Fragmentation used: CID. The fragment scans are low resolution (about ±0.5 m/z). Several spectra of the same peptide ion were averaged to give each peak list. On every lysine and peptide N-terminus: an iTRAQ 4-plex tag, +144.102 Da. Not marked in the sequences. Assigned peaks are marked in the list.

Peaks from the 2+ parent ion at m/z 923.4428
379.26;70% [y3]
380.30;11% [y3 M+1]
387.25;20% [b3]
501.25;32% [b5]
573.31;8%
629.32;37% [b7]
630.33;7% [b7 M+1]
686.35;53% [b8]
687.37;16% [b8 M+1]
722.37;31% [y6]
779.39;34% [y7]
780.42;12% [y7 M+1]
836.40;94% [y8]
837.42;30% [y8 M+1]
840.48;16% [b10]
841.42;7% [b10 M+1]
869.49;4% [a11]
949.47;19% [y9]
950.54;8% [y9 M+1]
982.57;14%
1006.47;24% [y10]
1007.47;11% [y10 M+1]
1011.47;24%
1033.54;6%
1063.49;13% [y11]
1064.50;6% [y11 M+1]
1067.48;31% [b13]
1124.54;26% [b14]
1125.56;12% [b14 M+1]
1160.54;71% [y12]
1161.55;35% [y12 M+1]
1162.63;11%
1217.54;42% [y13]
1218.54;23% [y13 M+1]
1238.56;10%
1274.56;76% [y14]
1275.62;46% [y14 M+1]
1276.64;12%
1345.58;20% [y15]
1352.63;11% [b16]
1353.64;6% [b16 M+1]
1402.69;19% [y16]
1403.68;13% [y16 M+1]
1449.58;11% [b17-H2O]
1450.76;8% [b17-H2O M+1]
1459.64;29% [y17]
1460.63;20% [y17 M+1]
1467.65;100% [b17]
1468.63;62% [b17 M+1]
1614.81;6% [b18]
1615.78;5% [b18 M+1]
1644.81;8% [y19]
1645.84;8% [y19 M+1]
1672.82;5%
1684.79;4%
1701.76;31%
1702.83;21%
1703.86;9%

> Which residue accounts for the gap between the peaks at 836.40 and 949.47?
A gap of 113.07 fits leucine or isoleucine (L/I), residue mass 113.08.

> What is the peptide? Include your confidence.
GGQGGAGGPGGLGGPMDFGR
Estimated confidence: 99%

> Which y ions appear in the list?
y3, y6, y7, y8, y9, y10, y11, y12, y13, y14, y15, y16, y17 and y19.

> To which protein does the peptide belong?
ATP-dependent zinc metalloprotease FTSH 5, chloroplastic (FTSH5, Q9FH02), residues 215 to 234.

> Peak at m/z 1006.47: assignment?
The m/z 1006.47 peak is y10, meaning the last 10 residues (GLGGPMDFGR), charge 1+.

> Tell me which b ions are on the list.
b3, b5, b7, b8, b10, b13, b14, b16, b17 and b18.